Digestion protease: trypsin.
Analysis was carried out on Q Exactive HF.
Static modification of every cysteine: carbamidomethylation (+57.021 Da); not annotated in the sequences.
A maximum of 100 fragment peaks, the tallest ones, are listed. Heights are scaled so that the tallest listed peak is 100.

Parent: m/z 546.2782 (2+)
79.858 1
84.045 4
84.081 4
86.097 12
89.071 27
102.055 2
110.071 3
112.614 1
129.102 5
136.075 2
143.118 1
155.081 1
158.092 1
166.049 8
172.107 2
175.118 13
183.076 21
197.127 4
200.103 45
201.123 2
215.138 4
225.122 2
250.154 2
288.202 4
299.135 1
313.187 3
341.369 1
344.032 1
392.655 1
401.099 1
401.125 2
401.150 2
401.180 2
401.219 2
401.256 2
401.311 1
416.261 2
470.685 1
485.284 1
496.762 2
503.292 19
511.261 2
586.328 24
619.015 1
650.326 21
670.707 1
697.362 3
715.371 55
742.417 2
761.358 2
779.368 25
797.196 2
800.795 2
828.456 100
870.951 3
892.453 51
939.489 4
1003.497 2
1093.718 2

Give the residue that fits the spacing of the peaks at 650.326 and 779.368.
The distance between the peaks is 129.042, which fits the residue mass of glutamate (E), 129.043.

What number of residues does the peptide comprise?
Its length is 9 residues.

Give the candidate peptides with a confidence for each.
AQLEM(+15.99)SQIR - 99%

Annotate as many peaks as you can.
175.118: y1, 288.202: y2, 416.261: y3, 503.292: y4, 650.326: y5, 779.368: y6, 892.453: y7, 200.103: b2, 313.187: b3, 158.092: y1-NH3, 485.284: y4-H2O, 586.328: y5-CH4SO, 715.371: y6-CH4SO, 761.358: y6-H2O, 828.456: y7-CH4SO, 183.076: b2-NH3, 172.107: a2, 84.045: Imm-E-H2O, 86.097: Imm-L/I, 102.055: Imm-E

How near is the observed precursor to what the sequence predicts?
The mass error is -2.1 ppm, as the calculated m/z is 546.2793.

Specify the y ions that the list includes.
y1, y2, y3, y4, y5, y6 and y7.